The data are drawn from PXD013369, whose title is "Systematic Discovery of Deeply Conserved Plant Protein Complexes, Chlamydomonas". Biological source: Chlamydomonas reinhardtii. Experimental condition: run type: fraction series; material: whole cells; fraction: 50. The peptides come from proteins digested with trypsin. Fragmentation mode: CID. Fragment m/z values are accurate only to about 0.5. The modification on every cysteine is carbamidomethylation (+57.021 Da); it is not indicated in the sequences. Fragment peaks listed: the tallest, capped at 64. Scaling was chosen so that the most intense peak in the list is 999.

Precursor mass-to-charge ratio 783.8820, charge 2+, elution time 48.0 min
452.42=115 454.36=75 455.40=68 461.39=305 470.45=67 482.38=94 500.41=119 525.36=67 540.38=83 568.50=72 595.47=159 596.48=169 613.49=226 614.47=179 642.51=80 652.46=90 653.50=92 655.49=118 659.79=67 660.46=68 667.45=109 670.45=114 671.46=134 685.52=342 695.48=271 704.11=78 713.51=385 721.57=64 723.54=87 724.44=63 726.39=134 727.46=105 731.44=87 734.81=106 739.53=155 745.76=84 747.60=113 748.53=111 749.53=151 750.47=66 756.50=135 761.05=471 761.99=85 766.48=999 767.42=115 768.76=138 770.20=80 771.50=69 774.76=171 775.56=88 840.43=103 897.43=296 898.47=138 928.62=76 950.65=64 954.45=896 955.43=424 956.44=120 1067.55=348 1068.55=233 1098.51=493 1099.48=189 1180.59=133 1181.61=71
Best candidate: GTDILLGGNADYMAR
Match probability: 0.99
Mods: none
Monoisotopic mass: 1565.7508 Da
Error: -0.9 ppm
Explained intensity: 35%
Bonds covered: 7 of 14
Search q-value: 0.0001
Protein: Protein translocase subunit SecA (CHLRE_12g517900v5, A0A2K3D3X9)
Organism: Chlamydomonas reinhardtii
Annotated peaks: {"b5-H2O": 482.38, "b5": 500.41, "y10-H2O++": 525.36, "y4": 540.38, "b6-H2O": 595.47, "b6": 613.49, "a7": 642.51, "b7-H2O": 652.46, "b7": 670.45, "y6": 726.39, "y7": 840.43, "y8": 897.43, "y8 iso1": 898.47, "y9": 954.45, "y9 iso1": 955.43, "y10": 1067.55, "y10 iso1": 1068.55, "y11": 1180.59, "y11 iso1": 1181.61}